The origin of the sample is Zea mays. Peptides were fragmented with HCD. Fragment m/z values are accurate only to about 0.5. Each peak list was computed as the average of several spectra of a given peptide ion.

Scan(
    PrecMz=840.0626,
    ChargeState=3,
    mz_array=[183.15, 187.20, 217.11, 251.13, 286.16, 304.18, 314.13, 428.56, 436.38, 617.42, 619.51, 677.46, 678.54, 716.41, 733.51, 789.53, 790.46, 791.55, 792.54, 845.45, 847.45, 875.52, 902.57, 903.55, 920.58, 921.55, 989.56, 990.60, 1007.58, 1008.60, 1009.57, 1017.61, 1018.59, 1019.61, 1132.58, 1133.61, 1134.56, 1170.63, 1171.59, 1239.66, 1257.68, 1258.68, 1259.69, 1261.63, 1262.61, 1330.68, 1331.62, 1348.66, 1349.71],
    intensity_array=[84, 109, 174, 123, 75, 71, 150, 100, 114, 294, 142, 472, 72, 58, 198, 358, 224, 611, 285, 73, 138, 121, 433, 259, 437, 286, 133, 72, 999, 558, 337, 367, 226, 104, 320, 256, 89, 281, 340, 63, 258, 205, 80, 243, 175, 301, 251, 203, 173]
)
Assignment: RFIAEN[Deamidated]GIDDESYSEDGLALFR (high)
Modifications: deamidation on N6
Theoretical neutral mass: 2517.1660 Da
Bonds covered: 11 of 21
Residues whose order the peaks leave open: R1-E5, N6-G7, D16-G17, L18-R22
Annotation:
286.16: b2-H2O
617.42: b5
619.51: y5
789.53: b7
790.46: b7 13C
791.55: y7
792.54: y7 13C
902.57: b8
920.58: y8
921.55: y8 13C
989.56: y9-H2O or a9
1007.58: y9
1008.60: y9 13C
1017.61: b9
1018.59: b9 13C
1132.58: b10
1133.61: b10 13C
1170.63: y10
1239.66: y11-H2O
1257.68: y11
1258.68: y11 13C
1261.63: b11
1262.61: b11 13C
1330.68: b12-H2O
1331.62: b12-H2O 13C
1348.66: b12
1349.71: b12 13C